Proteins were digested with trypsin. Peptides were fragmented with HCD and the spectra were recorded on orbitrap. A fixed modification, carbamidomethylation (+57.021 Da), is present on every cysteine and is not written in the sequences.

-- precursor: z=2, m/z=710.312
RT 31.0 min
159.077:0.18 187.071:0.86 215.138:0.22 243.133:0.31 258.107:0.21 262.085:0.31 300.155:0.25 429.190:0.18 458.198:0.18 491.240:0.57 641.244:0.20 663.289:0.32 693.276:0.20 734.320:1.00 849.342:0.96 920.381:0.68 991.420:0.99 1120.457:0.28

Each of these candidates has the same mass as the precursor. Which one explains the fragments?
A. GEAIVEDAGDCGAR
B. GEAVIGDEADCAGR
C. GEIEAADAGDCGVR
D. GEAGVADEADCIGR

Option C. Per candidate, the matched b and y ions number 2 for A, 2 for B, 10 for C and 2 for D.

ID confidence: 0.99
Marked peaks: 734.320 = y7, 991.420 = y10, 849.342 = y8, 187.071 = b2, 920.381 = y9, 491.240 = y4, 663.289 = y6, 243.133 = EI internal, 1120.457 = y11, 300.155 = b3, 215.138 = EI-CO internal, 258.107 = AAD internal, 429.190 = b4, 159.077 = a2